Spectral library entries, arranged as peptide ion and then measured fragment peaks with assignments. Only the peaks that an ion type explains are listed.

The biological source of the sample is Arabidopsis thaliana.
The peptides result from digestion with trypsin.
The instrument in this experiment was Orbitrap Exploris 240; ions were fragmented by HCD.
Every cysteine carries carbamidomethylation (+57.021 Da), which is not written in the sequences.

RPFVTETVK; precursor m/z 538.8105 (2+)
* 112.087 -> 46 (immonium R-NH3);
* 129.103 -> 834 (y1-H2O+);
* 130.087 -> 545 (y1-NH3+);
* 147.113 -> 999 (y1+);
* 173.129 -> 194 (VT-CO internal);
* 201.125 -> 62 (VT internal);
* 246.182 -> 205 (y2+);
* 347.230 -> 112 (y3+);
* 407.217 -> 81 (b7-H2O++);
* 407.714 -> 65 (b7-NH3++);
* 416.223 -> 62 (b7++);
* 500.299 -> 94 (b4+);
* 529.805 -> 183 (prec-H2O++);
* 530.300 -> 158 (prec-NH3++);
* 583.335 -> 46 (b5-H2O+);
* 601.349 -> 85 (b5+);
* 702.396 -> 47 (a6+);
* 730.391 -> 354 (b6+);
* 803.447 -> 129 (a7+);
* 813.430 -> 249 (b7-H2O+);
* 831.439 -> 501 (b7+);
* 902.513 -> 383 (a8+);
* 920.511 -> 101 (y8+);
* 930.509 -> 363 (b8+)
ID confidence: secure, 99%

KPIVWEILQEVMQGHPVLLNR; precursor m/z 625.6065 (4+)
* 110.071 -> 447 (immonium H);
* 159.092 -> 653 (immonium W);
* 175.119 -> 209 (y1+);
* 211.144 -> 181 (b4-NH3++);
* 258.109 -> 215 (QE internal);
* 582.821 -> 347 (y10++);
* 632.354 -> 286 (y11++);
* 696.882 -> 186 (y12++);
* 697.379 -> 196 (y12++ isotope);
* 711.451 -> 999 (y6+);
* 752.398 -> 337 (y13-NH3++);
* 753.432 -> 757 (b6+);
* 760.908 -> 156 (y13++);
* 848.515 -> 194 (y7+);
* 866.518 -> 687 (b7+);
* 905.539 -> 202 (y8+);
* 1033.593 -> 161 (y9+)
ID confidence: secure, 99%